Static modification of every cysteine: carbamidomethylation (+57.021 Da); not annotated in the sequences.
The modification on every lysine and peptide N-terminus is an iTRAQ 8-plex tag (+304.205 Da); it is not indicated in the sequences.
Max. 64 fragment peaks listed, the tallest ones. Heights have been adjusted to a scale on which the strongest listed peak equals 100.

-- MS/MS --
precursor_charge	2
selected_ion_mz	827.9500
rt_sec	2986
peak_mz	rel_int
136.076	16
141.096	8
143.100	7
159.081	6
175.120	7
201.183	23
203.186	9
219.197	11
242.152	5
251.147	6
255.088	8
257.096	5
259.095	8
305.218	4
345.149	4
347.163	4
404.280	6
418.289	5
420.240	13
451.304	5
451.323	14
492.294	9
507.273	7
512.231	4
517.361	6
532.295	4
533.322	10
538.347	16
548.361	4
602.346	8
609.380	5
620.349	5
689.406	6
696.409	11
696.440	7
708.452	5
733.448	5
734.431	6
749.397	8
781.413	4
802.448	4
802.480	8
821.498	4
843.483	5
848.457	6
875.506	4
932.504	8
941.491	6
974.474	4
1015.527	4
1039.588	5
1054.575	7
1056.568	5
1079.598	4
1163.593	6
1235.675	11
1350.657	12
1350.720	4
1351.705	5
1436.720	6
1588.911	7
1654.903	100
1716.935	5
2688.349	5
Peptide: DSIEVLSDFLGR
Conf.: 0.90
Modifications: only the fixed ones
Molecular formula: C66[13C]7H119N18[15N]O24
Calculated mass: 1653.8881 Da
Error: -1.6 ppm
Intensity explained: 33%
Observed mass: 1653.885 Da
Residues the ladder does not order: L6-D8, F9-G11
Annotated peaks:
y1	175.120
b1	420.240
y4	492.294
b2	507.273
b3-H2O	602.346
b3	620.349
b4	749.397
b5	848.457
b8	1163.593
y11	1235.675
precursor	1654.903

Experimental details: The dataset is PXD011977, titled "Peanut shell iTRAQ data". The sample is from Arachis hypogaea. Recorded for this sample: run type: fraction series; material: shell; extract: high-pH reversed-phase peptide fraction; itraq channels: mixed treatment conditions. Proteins were proteolysed with trypsin. Spectra were acquired on TripleTOF 5600.